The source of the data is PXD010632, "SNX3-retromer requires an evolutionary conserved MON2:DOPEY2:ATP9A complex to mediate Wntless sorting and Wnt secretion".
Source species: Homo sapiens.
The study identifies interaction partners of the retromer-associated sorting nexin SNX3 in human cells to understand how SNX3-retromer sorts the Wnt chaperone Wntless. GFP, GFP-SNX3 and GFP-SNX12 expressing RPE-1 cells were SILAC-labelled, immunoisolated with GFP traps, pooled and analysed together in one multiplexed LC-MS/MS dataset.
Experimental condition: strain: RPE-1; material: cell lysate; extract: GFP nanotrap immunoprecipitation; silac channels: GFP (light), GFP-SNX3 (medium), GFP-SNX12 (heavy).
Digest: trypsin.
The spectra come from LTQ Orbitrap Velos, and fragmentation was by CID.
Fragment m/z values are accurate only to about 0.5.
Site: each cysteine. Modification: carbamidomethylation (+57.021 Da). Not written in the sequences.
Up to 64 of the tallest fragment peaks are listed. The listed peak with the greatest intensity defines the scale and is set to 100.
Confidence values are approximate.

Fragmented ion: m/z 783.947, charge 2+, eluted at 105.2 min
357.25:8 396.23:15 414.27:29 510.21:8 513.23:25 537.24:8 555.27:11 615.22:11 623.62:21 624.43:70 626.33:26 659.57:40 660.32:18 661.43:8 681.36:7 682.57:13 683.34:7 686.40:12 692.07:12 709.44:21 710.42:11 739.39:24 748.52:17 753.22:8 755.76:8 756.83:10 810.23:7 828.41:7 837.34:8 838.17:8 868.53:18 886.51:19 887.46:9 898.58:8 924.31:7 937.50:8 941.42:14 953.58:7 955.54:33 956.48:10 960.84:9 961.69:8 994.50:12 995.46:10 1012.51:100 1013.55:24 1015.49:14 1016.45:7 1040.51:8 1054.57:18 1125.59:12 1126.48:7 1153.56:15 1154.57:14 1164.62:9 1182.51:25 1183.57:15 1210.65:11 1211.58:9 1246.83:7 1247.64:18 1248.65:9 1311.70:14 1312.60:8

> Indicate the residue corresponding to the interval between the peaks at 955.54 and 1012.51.
The separation is 56.97, consistent with glycine (G) at residue mass 57.02.

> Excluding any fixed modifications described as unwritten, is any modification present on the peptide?
Yes, the following: a heavy SILAC label on K16.

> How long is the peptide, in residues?
Number of residues: 16.

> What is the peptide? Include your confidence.
AIAEGLGSELLVGTTK(+8) [99%]

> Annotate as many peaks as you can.
m/z 1012.51: y10+
m/z 955.54: y9+
m/z 414.27: y4+
m/z 626.33: y6+
m/z 1182.51: y12+
m/z 513.23: y5+
m/z 739.39: y7+
m/z 1013.55: y10+ isotope
m/z 868.53: y8+
m/z 1054.57: b11+
m/z 748.52: y15++
m/z 1153.56: b12+
m/z 1183.57: y12+ isotope
m/z 941.42: b10+
m/z 1311.70: y13+ or b14+
m/z 1154.57: b12+ isotope
m/z 1125.59: y11+
m/z 692.07: y14++
m/z 994.50: y10-H2O+
m/z 555.27: b6+
m/z 1210.65: b13+
m/z 956.48: y9+ isotope
m/z 1211.58: b13+ isotope
m/z 1164.62: y12-H2O+
m/z 937.50: y9-H2O+
m/z 357.25: y3+
m/z 537.24: b6-H2O+
m/z 828.41: b9+
m/z 1126.48: y11+ isotope
m/z 681.36: b8-H2O+
m/z 810.23: b9-H2O+

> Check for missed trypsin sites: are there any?
There are none.

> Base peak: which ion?
Peak m/z 1012.51 -> y10+: the last 10 residues (GSELLVGTTK), charge 1+.